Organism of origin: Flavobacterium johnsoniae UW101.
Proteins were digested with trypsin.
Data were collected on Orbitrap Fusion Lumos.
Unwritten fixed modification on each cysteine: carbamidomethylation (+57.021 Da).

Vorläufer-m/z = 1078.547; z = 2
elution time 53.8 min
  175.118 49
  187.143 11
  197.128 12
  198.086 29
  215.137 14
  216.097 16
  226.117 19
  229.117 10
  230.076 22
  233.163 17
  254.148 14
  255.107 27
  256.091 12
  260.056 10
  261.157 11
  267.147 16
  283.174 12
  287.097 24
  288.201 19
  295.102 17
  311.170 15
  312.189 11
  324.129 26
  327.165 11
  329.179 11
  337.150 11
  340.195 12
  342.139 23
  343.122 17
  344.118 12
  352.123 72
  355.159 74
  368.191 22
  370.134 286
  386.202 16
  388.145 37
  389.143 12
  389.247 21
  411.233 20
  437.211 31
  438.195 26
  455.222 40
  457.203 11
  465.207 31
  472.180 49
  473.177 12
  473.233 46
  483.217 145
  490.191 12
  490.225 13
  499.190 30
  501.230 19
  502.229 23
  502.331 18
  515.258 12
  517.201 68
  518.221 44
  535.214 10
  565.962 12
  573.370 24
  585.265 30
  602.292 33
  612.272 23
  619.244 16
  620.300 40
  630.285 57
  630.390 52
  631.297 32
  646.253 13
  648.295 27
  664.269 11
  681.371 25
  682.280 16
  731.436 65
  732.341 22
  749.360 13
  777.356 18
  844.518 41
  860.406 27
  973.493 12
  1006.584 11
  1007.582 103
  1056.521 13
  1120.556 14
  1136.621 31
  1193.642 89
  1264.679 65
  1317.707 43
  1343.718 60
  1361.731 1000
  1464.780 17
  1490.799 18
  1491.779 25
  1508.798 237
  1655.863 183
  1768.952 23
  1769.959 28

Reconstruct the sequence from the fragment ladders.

A precursor at m/z 1078.547 with charge 2+ means a neutral mass of 2155.079 Da.

From the C-terminus, the y series, with water plus one proton (19.018) as its origin:
y1 175.118: +156.100 = R
y2 288.201: +113.083 = L/I
y3 389.247: +101.046 = T
y4 502.331: +113.084 = L/I
y5 573.370: +71.039 = A
y6 630.390: +57.020 = G
y7 731.436: +101.046 = T
y8 844.518: +113.082 = L/I
y9 1007.582: +163.064 = Y
y10 1136.621: +129.039 = E
y11 1193.642: +57.021 = G
y12 1264.679: +71.037 = A
y13 1361.731: +97.052 = P
y14 1508.798: +147.067 = F
y15 1655.863: +147.065 = F
y16 1768.952: +113.089 = L/I
MH+ minus the last y ion: 387.13 = an open gap

Here is the b series, read from the N-terminus and starting from a proton (1.007):
b(n) 230.076: +229.069 = a gap that fits D + N (order open)
b(n) 287.097: +57.021 = G
b(n) 388.145: +101.048 = T
b(n) 501.230: +113.085 = L/I
b(n) 648.295: +147.065 = F

From these steps alone: [229.069]GTLFFPAGEYLTGALTLR. Mass does not tell L from I, so L stands for either.

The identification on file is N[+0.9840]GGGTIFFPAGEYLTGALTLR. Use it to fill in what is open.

- N[+0.9840]GG: calculated 229.070, observed 229.069
Its calculated mass is 2155.095 Da, and the precursor gives 2155.079.

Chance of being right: 98%
Peak annotations: {"175.118": "y1", "288.201": "y2", "389.247": "y3", "502.331": "y4", "573.370": "y5", "630.390": "y6", "731.436": "y7", "844.518": "y8", "1007.582": "y9", "1136.621": "y10", "1193.642": "y11", "1264.679": "y12", "1361.731": "y13", "681.371": "y13^2", "1508.798": "y14", "1655.863": "y15", "1768.952": "y16", "230.076": "b3", "287.097": "b4", "388.145": "b5", "501.230": "b6", "648.295": "b7", "1343.718": "y13-H2O", "1490.799": "y14-H2O", "1491.779": "y14-NH3", "370.134": "b5-H2O", "483.217": "b6-H2O", "630.285": "b7-H2O", "777.356": "b8-H2O", "473.233": "a6", "620.300": "a7", "187.143": "internal TI-CO", "197.128": "internal TI-H2O", "198.086": "internal GGT-H2O", "215.137": "internal TI", "216.097": "internal GGT", "226.117": "internal PAG", "233.163": "internal IF-CO", "261.157": "internal IF", "329.179": "internal GGTI", "355.159": "internal PAGE", "518.221": "internal PAGEY", "1769.959": "y16 13C"}